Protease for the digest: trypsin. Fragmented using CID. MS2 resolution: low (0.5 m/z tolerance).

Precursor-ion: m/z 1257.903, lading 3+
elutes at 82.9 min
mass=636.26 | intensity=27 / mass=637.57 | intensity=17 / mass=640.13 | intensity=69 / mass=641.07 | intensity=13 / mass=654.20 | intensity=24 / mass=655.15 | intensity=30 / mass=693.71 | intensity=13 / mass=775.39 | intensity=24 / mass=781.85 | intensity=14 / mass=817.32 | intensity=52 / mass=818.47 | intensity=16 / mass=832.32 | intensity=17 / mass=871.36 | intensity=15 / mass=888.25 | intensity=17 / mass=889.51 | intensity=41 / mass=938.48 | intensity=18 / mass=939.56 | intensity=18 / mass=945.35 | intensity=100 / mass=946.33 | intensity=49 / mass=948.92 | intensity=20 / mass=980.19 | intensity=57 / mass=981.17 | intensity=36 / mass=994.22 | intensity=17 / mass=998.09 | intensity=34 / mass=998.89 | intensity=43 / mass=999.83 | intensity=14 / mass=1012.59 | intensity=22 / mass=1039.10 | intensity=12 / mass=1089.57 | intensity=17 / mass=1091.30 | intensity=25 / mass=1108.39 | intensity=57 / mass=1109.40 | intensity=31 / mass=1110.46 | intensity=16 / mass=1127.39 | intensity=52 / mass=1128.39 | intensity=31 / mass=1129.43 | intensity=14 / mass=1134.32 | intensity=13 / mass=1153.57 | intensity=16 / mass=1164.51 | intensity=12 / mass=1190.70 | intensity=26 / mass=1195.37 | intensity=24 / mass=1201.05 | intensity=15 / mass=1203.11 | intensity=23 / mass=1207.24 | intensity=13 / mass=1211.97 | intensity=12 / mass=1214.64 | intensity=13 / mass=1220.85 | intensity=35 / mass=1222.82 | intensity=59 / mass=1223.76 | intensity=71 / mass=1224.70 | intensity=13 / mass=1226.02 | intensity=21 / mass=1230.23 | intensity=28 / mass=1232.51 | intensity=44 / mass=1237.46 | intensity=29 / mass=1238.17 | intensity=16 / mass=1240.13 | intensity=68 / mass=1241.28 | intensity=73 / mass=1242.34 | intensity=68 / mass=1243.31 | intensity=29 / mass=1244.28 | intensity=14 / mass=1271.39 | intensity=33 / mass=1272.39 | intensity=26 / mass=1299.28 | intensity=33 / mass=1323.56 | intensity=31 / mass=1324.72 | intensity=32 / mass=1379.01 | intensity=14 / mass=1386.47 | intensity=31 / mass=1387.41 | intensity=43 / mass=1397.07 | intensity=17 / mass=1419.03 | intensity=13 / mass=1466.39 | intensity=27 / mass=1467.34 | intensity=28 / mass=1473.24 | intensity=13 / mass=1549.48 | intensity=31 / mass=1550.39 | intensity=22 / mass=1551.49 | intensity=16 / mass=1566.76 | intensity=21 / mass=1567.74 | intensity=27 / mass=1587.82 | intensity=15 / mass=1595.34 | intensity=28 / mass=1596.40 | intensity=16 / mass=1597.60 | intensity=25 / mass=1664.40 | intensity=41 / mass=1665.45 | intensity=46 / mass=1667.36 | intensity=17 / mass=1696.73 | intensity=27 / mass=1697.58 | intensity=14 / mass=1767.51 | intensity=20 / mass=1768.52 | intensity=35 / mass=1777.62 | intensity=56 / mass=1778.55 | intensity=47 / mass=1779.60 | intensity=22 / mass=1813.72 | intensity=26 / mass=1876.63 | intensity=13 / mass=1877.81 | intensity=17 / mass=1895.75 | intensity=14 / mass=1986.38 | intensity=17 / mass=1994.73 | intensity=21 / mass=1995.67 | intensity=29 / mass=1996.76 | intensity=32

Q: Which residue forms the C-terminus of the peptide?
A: K (lysine).

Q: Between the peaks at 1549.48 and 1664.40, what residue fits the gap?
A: A difference of 114.92 is observed; it matches aspartate (D), residue mass 115.03.

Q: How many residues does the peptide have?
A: 32 amino acid residues.

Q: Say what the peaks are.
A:
636.26 y11^2 or y6-H2O
640.13 b5
641.07 b5 M+1
654.20 y6
693.71 y12^2
775.39 y13^2
817.32 y7
818.47 y7 M+1
888.25 y8
945.35 y9
946.33 y9 M+1
980.19 b8
981.17 b8 M+1
998.09 b17^2
1012.59 y26^3
1108.39 y10
1109.40 y10 M+1
1127.39 b9
1128.39 b9 M+1
1153.57 y20^2
1220.85 y31^3
1241.28 b10
1242.34 b10 M+1
1271.39 y11
1272.39 y11 M+1
1323.56 y23^2 or b22-H2O^2
1386.47 y12
1466.39 b12
1467.34 b12 M+1
1549.48 y13
1550.39 y13 M+1
1566.76 y27^2
1664.40 y14
1665.45 y14 M+1
1696.73 b14
1697.58 b14 M+1
1767.51 b15
1777.62 y15
1778.55 y15 M+1
1876.63 y16
1895.75 b16
1994.73 b17
1995.67 b17 M+1

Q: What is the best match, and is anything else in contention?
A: (-17.03)-QGWERPGWFNPQETAQVLDYDYYGAYGNQAHK
Certainty: near certain, 99%

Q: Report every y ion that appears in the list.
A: y6, y7, y8, y9, y10, y11, y12, y13, y14, y15, y16, y20, y26, y27 and y31.